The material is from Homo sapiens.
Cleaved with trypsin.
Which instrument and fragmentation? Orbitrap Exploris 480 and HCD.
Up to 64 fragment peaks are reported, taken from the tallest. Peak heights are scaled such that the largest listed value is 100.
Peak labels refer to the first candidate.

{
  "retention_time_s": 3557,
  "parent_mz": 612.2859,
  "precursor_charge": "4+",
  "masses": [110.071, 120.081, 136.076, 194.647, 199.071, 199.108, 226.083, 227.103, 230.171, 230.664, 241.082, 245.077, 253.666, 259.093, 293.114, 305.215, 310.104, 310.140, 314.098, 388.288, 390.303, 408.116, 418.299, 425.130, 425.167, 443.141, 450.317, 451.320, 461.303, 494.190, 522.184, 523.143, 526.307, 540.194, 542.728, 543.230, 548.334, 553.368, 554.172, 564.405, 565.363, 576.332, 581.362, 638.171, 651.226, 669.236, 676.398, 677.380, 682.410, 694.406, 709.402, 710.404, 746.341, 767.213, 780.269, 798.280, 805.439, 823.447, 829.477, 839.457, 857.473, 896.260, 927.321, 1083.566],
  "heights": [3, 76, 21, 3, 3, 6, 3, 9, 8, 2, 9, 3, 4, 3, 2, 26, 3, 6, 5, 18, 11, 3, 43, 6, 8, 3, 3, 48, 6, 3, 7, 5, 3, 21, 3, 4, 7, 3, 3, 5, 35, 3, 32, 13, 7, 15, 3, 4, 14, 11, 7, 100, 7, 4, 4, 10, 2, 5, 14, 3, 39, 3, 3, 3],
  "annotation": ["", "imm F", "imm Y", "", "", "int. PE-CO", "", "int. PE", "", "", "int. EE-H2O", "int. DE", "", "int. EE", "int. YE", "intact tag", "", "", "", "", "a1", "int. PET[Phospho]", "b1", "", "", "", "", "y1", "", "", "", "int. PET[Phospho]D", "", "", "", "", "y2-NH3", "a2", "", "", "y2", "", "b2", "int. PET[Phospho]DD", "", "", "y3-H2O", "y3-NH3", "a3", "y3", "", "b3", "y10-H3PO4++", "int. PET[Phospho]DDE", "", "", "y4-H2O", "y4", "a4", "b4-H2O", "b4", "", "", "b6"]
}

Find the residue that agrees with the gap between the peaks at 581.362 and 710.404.
Difference 129.042, in line with glutamate (E) (residue mass 129.043).

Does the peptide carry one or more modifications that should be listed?
Yes, report a TMTpro tag on the N-terminus, phosphorylation on T7 and a TMTpro tag on K14.

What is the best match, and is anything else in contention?
1. [TMTpro]-IYEFPET[Phospho]DDEEENK[TMTpro], 0.99

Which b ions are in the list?
b1, b2, b3, b4 and b6.

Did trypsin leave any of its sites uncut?
No missed sites.

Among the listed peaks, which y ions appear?
y1, y2, y3 and y4.